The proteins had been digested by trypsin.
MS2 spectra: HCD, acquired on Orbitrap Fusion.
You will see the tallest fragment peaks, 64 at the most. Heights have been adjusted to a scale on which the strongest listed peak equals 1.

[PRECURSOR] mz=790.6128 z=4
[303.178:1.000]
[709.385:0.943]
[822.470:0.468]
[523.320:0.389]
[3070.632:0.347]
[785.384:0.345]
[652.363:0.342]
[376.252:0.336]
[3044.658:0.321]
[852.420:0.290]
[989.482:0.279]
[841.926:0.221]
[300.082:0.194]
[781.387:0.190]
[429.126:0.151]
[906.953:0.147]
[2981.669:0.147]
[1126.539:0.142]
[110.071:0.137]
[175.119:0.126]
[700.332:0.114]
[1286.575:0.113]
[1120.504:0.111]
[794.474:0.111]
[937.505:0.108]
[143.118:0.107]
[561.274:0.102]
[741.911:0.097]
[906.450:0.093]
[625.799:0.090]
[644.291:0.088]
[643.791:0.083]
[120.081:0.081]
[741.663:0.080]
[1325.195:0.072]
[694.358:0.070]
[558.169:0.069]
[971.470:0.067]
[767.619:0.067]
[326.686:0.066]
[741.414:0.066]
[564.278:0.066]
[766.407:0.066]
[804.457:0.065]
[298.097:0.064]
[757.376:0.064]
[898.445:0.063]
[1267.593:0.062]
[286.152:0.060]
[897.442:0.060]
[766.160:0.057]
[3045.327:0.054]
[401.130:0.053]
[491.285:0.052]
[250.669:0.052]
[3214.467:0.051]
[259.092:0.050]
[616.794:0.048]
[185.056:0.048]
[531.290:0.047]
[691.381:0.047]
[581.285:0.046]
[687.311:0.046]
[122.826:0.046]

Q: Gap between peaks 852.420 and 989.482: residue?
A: Gap of 137.062 observed, consistent with residue mass 137.059 for histidine (H).

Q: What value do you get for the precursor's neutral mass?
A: 3158.422 Da, calculated as (m/z − 1.00728) × 4.

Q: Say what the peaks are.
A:
110.071,immonium H
120.081,immonium F
175.119,y1
259.092,internal EE
286.152,y2-NH3
298.097,internal C(cam)H
303.178,y2
376.252,b1
523.320,b2
531.290,y4
643.791,y10++
644.291,y10++ isotope
652.363,b3
691.381,b4-H2O
694.358,y5
700.332,y11++
709.385,b4
741.663,y18+++
781.387,y6
785.384,y13++
794.474,a5
804.457,b5-H2O
822.470,b5
841.926,y14++
852.420,y7
897.442,y15-H2O++
906.450,y15++
906.953,y15++ isotope
937.505,b6
971.470,y8-H2O
989.482,y8
1120.504,y19-H3PO4++
1126.539,y9
1286.575,y10

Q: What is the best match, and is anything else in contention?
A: (tmtpro)-AFEGLDS(ph)DEELGLLC(cam)HHASYLDQR
Chance of being right: 99%

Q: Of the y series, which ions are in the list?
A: y1, y2, y4, y5, y6, y7, y8, y9, y10, y11, y13, y14, y15 and y18.

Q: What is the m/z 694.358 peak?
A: m/z 694.358 is labelled y5, which refers to the last 5 residues (YLDQR), charge 1+.

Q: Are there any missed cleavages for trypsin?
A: Missed sites: 0.

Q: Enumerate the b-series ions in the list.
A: b1, b2, b3, b4, b5 and b6.